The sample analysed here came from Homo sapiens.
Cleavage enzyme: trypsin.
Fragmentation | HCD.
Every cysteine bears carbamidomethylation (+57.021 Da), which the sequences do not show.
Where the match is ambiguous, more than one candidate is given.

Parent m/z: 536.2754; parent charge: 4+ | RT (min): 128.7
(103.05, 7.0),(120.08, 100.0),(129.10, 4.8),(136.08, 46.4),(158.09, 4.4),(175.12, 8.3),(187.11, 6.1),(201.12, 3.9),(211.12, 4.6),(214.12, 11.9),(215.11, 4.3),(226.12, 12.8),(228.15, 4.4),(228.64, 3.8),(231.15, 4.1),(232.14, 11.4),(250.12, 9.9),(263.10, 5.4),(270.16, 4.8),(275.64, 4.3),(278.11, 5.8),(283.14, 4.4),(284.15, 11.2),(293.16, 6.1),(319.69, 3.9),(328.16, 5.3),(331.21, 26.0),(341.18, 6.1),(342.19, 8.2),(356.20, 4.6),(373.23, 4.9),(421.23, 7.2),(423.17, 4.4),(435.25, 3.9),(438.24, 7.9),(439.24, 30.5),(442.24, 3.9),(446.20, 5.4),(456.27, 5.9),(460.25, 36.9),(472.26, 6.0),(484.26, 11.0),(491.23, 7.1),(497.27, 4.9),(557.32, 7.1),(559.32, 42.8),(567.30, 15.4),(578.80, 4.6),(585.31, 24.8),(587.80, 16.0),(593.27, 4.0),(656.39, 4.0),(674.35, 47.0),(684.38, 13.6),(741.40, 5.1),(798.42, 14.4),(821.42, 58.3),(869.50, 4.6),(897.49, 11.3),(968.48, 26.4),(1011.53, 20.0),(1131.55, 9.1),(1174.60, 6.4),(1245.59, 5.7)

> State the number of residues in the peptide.
19 residues in total.

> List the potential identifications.
ARQQTVGGVNYFFDVEVGR
Confidence in the match: 99%
Runners-up: nothing close

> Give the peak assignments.
immonium F at 120.08 | immonium Y at 136.08 | y(1)-NH3 at 158.09 | y(1) at 175.12 | int TV at 201.12 | b(2)-NH3 at 211.12 | int VN at 214.12 | y(2)-NH3 at 215.11 | b(2) at 228.15 | y(2) at 232.14 | int NY-CO at 250.12 | int FD at 263.10 | int NY at 278.11 | b(5)-H2O++ at 284.15 | b(5)++ at 293.16 | int GGVN at 328.16 | y(3) at 331.21 | b(3) at 356.20 | y(4)-H2O at 442.24 | a(4) at 456.27 | y(4) at 460.25 | b(4) at 484.26 | b(10)-H2O++ at 497.27 | a(5) at 557.32 | y(5) at 559.32 | b(5)-H2O at 567.30 | b(11)-H2O++ at 578.80 | b(5) at 585.31 | b(11)++ at 587.80 | a(6) at 656.39 | y(6) at 674.35 | b(6) at 684.38 | b(7) at 741.40 | b(8) at 798.42 | y(7) at 821.42 | a(9) at 869.50 | b(9) at 897.49 | y(8) at 968.48 | b(10) at 1011.53 | y(9) at 1131.55 | b(11) at 1174.60 | y(10) at 1245.59

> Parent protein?
Cystatin-SN (CST1, P01037), residues 73 to 91.

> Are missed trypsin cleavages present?
Yes, 1; the enzyme did not cut after R2.

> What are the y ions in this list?
y1, y2, y3, y4, y5, y6, y7, y8, y9 and y10.

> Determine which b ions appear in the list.
b2, b3, b4, b5, b6, b7, b8, b9, b10 and b11.